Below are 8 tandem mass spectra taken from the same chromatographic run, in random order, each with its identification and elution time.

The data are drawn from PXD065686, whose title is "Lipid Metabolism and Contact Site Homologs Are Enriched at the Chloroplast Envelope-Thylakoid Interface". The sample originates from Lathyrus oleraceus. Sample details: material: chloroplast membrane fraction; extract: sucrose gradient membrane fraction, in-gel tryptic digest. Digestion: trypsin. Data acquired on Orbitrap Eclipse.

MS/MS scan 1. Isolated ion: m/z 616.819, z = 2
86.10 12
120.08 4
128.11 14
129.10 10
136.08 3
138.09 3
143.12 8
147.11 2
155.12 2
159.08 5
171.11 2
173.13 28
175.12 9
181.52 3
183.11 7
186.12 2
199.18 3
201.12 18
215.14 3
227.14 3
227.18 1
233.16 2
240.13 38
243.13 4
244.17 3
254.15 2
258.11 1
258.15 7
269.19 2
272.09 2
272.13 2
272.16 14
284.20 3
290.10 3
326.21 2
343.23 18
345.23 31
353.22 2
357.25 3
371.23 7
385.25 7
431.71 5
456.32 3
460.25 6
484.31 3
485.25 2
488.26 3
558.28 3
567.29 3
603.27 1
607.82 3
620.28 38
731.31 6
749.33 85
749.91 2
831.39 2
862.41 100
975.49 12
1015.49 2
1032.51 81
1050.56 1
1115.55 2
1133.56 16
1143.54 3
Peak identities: 175.12 = y1+ +R; 345.23 = y3+ +GI; 460.25 = y4+ +D; 620.28 = y5+ +C[Carbamidomethyl]; 749.33 = y6+ +E; 862.41 = y7+ +L; 431.71 = y7++; 975.49 = y8+ +L; 1032.51 = y9+ +G; 1133.56 = y10+ +T; 567.29 = y10++; 201.12 = b2+ +VT; 258.15 = b3+ +G; 371.23 = b4+ +L; 484.31 = b5+ +L; 731.31 = y6-H2O+; 1015.49 = y9-NH3+; 1115.55 = y10-H2O+; 558.28 = y10-H2O++; 183.11 = b2-H2O+; 240.13 = b3-H2O+; 353.22 = b4-H2O+; 173.13 = a2+; 343.23 = a4+; 456.32 = a5+; 607.82 = parent-H2O++; 143.12 = int GL-CO; 159.08 = int TG; 171.11 = int GL; 199.18 = int LL-CO; 215.14 = int LE-CO; 227.18 = int LL; 243.13 = int LE; 254.15 = int TGL-H2O; 272.16 = int TGL; 284.20 = int GLL; 385.25 = int TGLL; 86.10 = immonium L/I
Candidate: VTGLLEC[Carbamidomethyl]DGIR
Confidence: 99%
Retention time: 56.3 min

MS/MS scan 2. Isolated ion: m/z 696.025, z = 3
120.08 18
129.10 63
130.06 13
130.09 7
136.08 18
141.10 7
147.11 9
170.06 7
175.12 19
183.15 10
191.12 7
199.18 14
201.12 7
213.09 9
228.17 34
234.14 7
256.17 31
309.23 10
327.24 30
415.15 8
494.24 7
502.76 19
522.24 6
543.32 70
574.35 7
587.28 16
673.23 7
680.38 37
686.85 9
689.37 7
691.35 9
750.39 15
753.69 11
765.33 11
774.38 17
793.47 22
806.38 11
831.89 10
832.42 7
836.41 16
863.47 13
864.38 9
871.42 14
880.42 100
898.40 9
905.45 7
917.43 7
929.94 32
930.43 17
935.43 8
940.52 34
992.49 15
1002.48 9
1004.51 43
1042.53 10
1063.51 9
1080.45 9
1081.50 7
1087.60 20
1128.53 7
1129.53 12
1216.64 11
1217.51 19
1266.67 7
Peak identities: 175.12 = y1+ +R; 543.32 = y5+; 680.38 = y6+ +H; 793.47 = y7+ +L; 1087.60 = y9+ +FF; 1216.64 = y10+ +E; 774.38 = y13++ +SDE; 831.89 = y14++ +D; 880.42 = y15++ +P; 587.28 = y15+++; 228.17 = b2+ +VK; 327.24 = b3+ +V; 309.23 = b3-H2O+; 201.12 = int TV; 213.09 = int PD; 415.15 = int PDSD; 673.23 = int PDSDEE; 120.08 = immonium F
Candidate: VKVPDSDEEFFLHPATVR
Confidence: 99%
Retention time: 70.4 min

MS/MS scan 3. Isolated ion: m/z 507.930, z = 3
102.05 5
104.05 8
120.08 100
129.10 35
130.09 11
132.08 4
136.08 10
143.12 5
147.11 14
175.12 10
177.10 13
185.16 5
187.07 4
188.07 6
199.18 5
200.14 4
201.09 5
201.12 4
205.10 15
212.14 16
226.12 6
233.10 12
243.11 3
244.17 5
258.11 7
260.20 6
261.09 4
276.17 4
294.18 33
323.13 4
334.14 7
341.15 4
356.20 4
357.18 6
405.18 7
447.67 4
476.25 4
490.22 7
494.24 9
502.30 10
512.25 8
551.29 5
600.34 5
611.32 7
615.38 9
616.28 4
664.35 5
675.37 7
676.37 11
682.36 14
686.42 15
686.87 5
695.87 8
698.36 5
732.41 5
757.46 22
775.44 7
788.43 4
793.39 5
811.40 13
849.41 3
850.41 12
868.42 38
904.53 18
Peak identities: 147.11 = y1+ +K; 260.20 = y2+ +L; 502.30 = y4+ +NQ; 615.38 = y5+ +L; 686.42 = y6+ +A; 757.46 = y7+ +A; 904.53 = y8+ +F; 695.87 = y12++; 261.09 = b2+ +ME; 129.10 = y1-H2O+; 130.09 = y1-NH3+; 686.87 = y12-H2O++; 233.10 = a2+; 356.20 = int LNQ; 102.05 = immonium E; 104.05 = immonium M; 120.08 = immonium F
Candidate: MEDNKFAALNQLK
Confidence: 99%
Retention time: 53.4 min

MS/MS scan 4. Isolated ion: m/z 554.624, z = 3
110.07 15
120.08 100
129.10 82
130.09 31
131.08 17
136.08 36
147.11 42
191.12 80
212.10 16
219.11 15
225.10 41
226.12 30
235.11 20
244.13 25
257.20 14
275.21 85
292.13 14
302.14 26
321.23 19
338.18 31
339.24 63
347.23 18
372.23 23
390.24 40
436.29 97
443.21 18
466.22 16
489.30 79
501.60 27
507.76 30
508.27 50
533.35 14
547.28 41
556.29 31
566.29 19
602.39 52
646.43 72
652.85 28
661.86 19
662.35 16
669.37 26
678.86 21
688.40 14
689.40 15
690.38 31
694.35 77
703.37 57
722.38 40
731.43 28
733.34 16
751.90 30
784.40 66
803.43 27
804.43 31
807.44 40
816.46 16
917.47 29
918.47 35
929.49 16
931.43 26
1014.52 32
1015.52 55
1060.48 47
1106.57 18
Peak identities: 147.11 = y1+ +K; 275.21 = y2+ +K; 390.24 = y3+ +D; 489.30 = y4+ +V; 602.39 = y5+ +L; 731.43 = y6+ +E; 1106.57 = y9+ +LDM[Oxidation]; 678.86 = y11++ +HL; 722.38 = y12++ +S; 219.11 = b2+ +AF; 443.21 = b4+ +SH; 556.29 = b5+ +L; 669.37 = b6+ +L; 784.40 = b7+ +D; 931.43 = b8+ +M[Oxidation]; 466.22 = b8++; 1060.48 = b9+ +E; 129.10 = y1-H2O+; 130.09 = y1-NH3+; 257.20 = y2-H2O+; 372.23 = y3-H2O+; 690.38 = y12-CH4SO++; 191.12 = a2+; 338.18 = int SHL; 110.07 = immonium H; 120.08 = immonium F
Candidate: AFSHLLDM[Oxidation]ELVDKK
Confidence: 99%
Probable second peptide in the scan: SDVLFGESVR, charge 2, m/z 554.79; its peaks: 302.14 = b3+; 547.28 = y5+; 694.35 = y6+; 807.44 = y7+
Retention time: 55.9 min

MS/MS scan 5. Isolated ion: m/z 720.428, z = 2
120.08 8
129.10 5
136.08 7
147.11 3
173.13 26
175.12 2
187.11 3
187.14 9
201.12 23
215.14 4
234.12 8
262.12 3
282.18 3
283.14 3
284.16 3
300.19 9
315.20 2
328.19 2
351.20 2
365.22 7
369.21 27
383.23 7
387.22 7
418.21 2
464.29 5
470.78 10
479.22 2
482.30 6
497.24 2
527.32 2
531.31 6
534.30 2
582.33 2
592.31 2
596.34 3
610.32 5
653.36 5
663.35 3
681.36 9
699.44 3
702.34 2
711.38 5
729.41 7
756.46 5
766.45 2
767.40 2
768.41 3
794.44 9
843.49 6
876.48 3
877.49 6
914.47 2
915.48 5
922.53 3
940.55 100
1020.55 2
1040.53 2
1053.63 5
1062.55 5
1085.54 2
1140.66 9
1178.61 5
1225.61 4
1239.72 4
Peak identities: 147.11 = y1+ +K; 699.44 = y7+; 756.46 = y8+ +G; 843.49 = y9+ +S; 940.55 = y10+ +P; 470.78 = y10++; 1053.63 = y11+ +I; 527.32 = y11++; 1140.66 = y12+ +S; 201.12 = b2+ +TV; 300.19 = b3+ +V; 387.22 = b4+ +S; 129.10 = y1-H2O+; 922.53 = y10-H2O+; 282.18 = b3-H2O+; 369.21 = b4-H2O+; 482.30 = b5-H2O+; 173.13 = a2+; 187.11 = int VS
Candidate: TVVSIPSGPSALAIK
Confidence: 99%
Probable second peptide in the scan: TLYFFNGPPSPAK, charge 2, m/z 719.87; its peaks: 215.14 = b2+; 315.20 = y3+; 596.34 = y6+; 653.36 = y7+; 767.40 = y8+; 914.47 = y9+
Retention time: 76.8 min

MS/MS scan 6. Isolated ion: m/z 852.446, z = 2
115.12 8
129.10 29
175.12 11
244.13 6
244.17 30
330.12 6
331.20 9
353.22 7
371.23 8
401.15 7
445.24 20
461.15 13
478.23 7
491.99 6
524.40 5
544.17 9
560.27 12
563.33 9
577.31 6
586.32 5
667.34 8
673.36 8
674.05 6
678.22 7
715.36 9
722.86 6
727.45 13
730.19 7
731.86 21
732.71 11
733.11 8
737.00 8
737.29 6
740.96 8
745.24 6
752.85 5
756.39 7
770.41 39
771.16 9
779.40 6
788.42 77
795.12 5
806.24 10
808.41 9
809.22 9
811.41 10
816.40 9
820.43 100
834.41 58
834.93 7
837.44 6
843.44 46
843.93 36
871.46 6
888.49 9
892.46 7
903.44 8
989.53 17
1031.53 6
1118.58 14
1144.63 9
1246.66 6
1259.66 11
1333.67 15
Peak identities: 244.17 = y2+ +PK; 331.20 = y3+ +S; 445.24 = y4+ +N; 560.27 = y5+ +D; 673.36 = y6+ +L; 888.49 = y8+ +SK; 989.53 = y9+ +T; 1118.58 = y10+ +E; 1246.66 = y11+ +Q; 1333.67 = y12+ +S; 667.34 = y12++; 731.86 = y13++ +E; 788.42 = y14++ +L; 371.23 = b3+ +KLE; 586.32 = b5+ +SQ; 715.36 = b6+ +E; 816.40 = b7+ +T; 903.44 = b8+ +S; 1031.53 = b9+ +K; 1144.63 = b10+ +L; 1259.66 = b11+ +D; 779.40 = b14++ +NSP; 129.10 = y1-H2O+; 871.46 = y8-NH3+; 722.86 = y13-H2O++; 353.22 = b3-H2O+; 843.44 = parent-H2O++; 843.93 = parent-NH3++
Candidate: KLESQETSKLDNSPK
Confidence: 99%
Retention time: 15.4 min

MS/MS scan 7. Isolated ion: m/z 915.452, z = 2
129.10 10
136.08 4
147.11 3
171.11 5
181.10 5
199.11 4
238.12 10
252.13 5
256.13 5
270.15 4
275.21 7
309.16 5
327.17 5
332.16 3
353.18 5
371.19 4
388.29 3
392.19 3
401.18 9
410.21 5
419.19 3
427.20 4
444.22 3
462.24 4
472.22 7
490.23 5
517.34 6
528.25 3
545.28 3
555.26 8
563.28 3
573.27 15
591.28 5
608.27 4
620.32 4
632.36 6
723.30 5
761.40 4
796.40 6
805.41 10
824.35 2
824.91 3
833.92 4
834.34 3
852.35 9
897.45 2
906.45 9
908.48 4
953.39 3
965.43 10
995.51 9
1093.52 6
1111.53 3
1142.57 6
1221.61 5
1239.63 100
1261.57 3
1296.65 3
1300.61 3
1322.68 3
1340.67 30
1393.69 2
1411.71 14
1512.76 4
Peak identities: 147.11 = y1+ +K; 275.21 = y2+ +K; 388.29 = y3+ +I; 517.34 = y4+ +E; 632.36 = y5+ +D; 761.40 = y6+ +E; 908.48 = y7+ +F; 995.51 = y8+ +S; 1142.57 = y9+ +F; 1239.63 = y10+ +P; 620.32 = y10++; 1340.67 = y11+ +T; 1411.71 = y12+ +A; 1512.76 = y13+ +T; 805.41 = y14++ +P; 833.92 = y15++ +G; 419.19 = b4+; 490.23 = b5+ +A; 591.28 = b6+ +T; 129.10 = y1-H2O+; 563.28 = y9-NH3++; 1221.61 = y10-H2O+; 796.40 = y14-H2O++; 824.91 = y15-H2O++; 401.18 = b4-H2O+; 472.22 = b5-H2O+; 573.27 = b6-H2O+; 462.24 = a5+; 906.45 = parent-H2O++; 171.11 = int PT-CO; 181.10 = int PT-H2O; 199.11 = int PT; 238.12 = int GPT-H2O; 252.13 = int PTA-H2O; 256.13 = int GPT; 270.15 = int PTA; 327.17 = int GPTA; 332.16 = int PFS; 371.19 = int PTAT; 608.27 = int PFSFE; 723.30 = int PFSFED; 136.08 = immonium Y
Candidate: YGPTATPFSFEDEIKK
Confidence: 99%
Retention time: 71.9 min

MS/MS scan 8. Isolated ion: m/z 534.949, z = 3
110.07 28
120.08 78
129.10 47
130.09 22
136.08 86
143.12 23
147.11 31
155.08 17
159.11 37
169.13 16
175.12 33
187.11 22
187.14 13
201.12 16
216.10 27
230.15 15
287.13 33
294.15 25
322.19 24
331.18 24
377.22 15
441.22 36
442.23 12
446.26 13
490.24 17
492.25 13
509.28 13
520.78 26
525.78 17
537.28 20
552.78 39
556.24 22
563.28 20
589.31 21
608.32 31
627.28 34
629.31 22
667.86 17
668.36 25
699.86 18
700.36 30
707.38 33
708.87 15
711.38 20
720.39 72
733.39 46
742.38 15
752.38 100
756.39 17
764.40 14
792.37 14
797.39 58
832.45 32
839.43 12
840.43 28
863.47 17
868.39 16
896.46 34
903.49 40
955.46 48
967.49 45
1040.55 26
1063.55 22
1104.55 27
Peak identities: 147.11 = y1+ +K; 441.22 = y3+ +YM; 556.24 = y4+ +D; 627.28 = y5+ +A; 797.39 = y7+ +GL; 896.46 = y8+ +V; 967.49 = y9+ +A; 1104.55 = y10+ +H; 552.78 = y10++; 708.87 = y13++ +QAL; 752.38 = y14++ +S; 187.11 = b2+ +VS; 707.38 = b7+; 863.47 = b9+ +VG; 129.10 = y1-H2O+; 130.09 = y1-NH3+; 699.86 = y13-H2O++; 700.36 = y13-NH3++; 159.11 = a2+; 216.10 = int SQ; 287.13 = int SQA; 322.19 = int ALH; 110.07 = immonium H; 136.08 = immonium Y
Candidate: VSQALHAVGLADYMK
Confidence: 99%
Retention time: 61.2 min